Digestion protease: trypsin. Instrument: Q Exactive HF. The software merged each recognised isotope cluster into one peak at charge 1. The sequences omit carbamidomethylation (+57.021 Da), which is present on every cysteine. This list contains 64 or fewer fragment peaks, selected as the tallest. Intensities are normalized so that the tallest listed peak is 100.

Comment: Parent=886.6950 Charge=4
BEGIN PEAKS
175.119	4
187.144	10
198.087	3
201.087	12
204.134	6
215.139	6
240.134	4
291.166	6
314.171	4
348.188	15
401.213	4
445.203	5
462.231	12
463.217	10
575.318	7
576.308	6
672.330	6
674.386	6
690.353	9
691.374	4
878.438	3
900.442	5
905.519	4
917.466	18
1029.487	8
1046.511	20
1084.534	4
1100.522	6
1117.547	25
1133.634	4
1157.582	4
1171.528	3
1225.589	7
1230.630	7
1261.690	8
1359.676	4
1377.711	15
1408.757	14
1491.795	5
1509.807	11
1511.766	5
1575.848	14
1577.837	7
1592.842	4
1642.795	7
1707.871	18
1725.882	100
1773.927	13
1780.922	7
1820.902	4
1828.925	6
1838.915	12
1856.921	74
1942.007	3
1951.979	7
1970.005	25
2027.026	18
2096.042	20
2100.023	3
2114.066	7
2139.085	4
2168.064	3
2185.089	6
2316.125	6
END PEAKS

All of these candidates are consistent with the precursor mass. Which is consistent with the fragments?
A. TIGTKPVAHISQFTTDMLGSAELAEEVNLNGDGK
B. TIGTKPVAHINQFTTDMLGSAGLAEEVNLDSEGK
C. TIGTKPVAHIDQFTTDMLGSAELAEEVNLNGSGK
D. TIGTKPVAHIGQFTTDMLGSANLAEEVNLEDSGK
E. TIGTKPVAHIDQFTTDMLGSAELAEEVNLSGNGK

Choose C, TIGTKPVAHIDQFTTDMLGSAELAEEVNLNGSGK.

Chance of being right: 99%
Annotated peaks: 187.14 = a2, 201.09 = AE internal, 204.13 = y2, 215.14 = b2, 291.17 = y3, 314.17 = AEL internal, 348.19 = y4, 445.20 = y5-NH3, 462.23 = y5, 575.32 = y6, 672.33 = y7-NH3, 900.44 = y9-NH3, 905.52 = b9, 917.47 = y9, 1029.49 = y10-NH3, 1046.51 = y10, 1084.53 = b21-NH3(2+), 1100.52 = y11-NH3, 1117.55 = y11, 1133.63 = b11, 1157.58 = b22(2+), 1230.63 = y12, 1261.69 = b12, 1359.68 = y13, 1408.76 = b13, 1491.80 = b14-H2O, 1509.81 = b14, 1592.84 = b15-H2O, 1707.87 = b16-H2O, 1725.88 = b16, 1828.93 = a17, 1838.92 = b17-H2O, 1856.92 = b17, 1942.01 = a18, 1951.98 = b18-H2O, 1970.01 = b18, 2027.03 = b19, 2096.04 = b20-H2O, 2114.07 = b20, 2168.06 = b21-NH3, 2185.09 = b21